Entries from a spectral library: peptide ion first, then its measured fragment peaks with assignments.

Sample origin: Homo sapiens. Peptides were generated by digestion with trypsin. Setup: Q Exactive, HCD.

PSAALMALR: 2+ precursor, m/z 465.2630
110.071, 90.5%
112.087, 7.6% (immonium R-NH3)
115.086, 9.6%
116.070, 11.2%
129.102, 5.0%
131.081, 4.6% (internal SA-CO)
136.075, 2.9%
139.086, 4.4%
147.112, 5.7%
156.113, 8.5%
157.097, 37.9% (a2)
157.133, 22.1% (internal AL-CO)
158.091, 17.7% (y1-NH3)
159.076, 10.4% (internal SA)
165.077, 3.1%
166.061, 2.8%
167.081, 27.3% (b2-H2O)
169.133, 8.7%
175.089, 8.0% (internal MA-CO)
175.118, 68.6% (y1)
178.133, 8.8%
179.092, 2.8%
185.091, 33.5% (b2)
185.128, 15.3% (internal AL)
185.164, 47.5%
190.060, 4.6%
203.084, 9.2% (internal MA)
207.086, 6.0%
210.123, 3.2%
213.158, 16.4%
217.071, 3.5%
217.136, 11.0% (internal LM-CO)
224.114, 10.7%
225.845, 12.7%
228.170, 3.3%
230.113, 23.8% (internal SAA)
235.082, 27.0%
235.118, 9.2%
238.119, 23.9% (b3-H2O)
245.131, 8.9% (internal LM)
245.644, 10.7% (y4²⁺)
252.108, 35.6%
256.128, 28.3% (b3)
256.164, 8.0% (internal AAL)
271.175, 15.6% (y2-NH3)
280.101, 3.1%
288.202, 16.3% (y2)
299.172, 8.0% (a4)
302.185, 7.8% (y5²⁺)
306.153, 3.1%
309.154, 2.9% (b4-H2O)
316.170, 11.9% (internal ALM)
325.184, 3.6%
327.163, 26.4% (b4)
327.204, 3.7%
334.148, 5.0%
342.211, 7.9% (y3-NH3)
343.196, 6.2% (internal SAAL)
351.178, 15.7%
359.239, 63.3% (y3)
381.715, 3.5%
387.204, 5.1% (internal AALM)
395.713, 9.0%
412.254, 5.4% (a5)
436.267, 13.2%
438.260, 3.6%
440.247, 8.8% (b5)
452.250, 3.9%
456.258, 2.8% (precursor-H2O²⁺)
456.761, 3.6%
458.926, 4.1%
473.254, 5.6% (y4-NH3)
490.279, 100.0% (y4)
492.275, 8.7%
525.284, 3.3%
533.793, 4.7%
578.270, 3.1%
582.300, 7.0%
590.814, 42.0%
603.363, 55.0% (y5)
605.356, 3.0%
631.836, 5.4%
640.348, 36.8%
649.827, 3.7%
674.400, 39.0% (y6)
677.328, 4.3%
691.373, 3.7%
702.359, 3.0%
719.378, 11.6%
745.435, 54.3% (y7)
762.424, 3.3%
790.419, 52.3%
814.468, 4.9%
815.460, 3.4%
832.265, 4.2%
832.467, 79.8% (y8)
842.456, 6.2%
903.500, 19.3%
911.508, 3.0%
929.520, 54.2% (precursor)
How sure: 99%

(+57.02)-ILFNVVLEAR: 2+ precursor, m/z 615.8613
110.071, 1.0%
120.080, 5.8% (immonium F)
132.077, 1.9%
136.075, 1.8%
143.117, 100.0% (a1)
158.092, 2.5% (y1-NH3)
159.091, 2.0%
175.119, 7.3% (y1)
186.123, 2.6% (internal NV-CO)
211.180, 4.3%
213.158, 1.3% (internal VL)
214.118, 2.0% (internal NV)
225.839, 5.1%
226.082, 1.4%
229.128, 1.6% (y2-NH3)
239.175, 2.5%
243.108, 4.0%
246.155, 10.7% (y2)
256.201, 74.9% (a2)
262.117, 7.5% (internal FN)
284.196, 37.3% (b2)
313.187, 2.0% (internal NVV)
361.187, 4.2% (internal FNV)
373.150, 1.2%
375.198, 5.9% (y3)
415.233, 1.1%
429.185, 1.8%
431.263, 7.1% (b3)
460.253, 1.0% (internal FNVV)
471.254, 1.2% (y4-NH3)
474.268, 1.7% (y8²⁺)
486.207, 1.1%
488.281, 7.5% (y4)
500.284, 1.1%
545.306, 3.7% (b4)
587.350, 16.0% (y5)
593.353, 1.3%
598.227, 1.7%
599.348, 1.0%
607.349, 4.4% (precursor-NH3²⁺)
644.374, 7.6% (b5)
686.415, 8.5% (y6)
743.442, 2.9% (b6)
800.459, 25.1% (y7)
811.433, 1.1%
856.520, 1.1% (b7)
930.499, 3.1% (y8-NH3)
947.337, 1.4%
947.526, 93.0% (y8)
950.543, 2.4%
958.492, 2.5%
1004.553, 1.2%
1060.610, 16.0% (y9)
How sure: 85%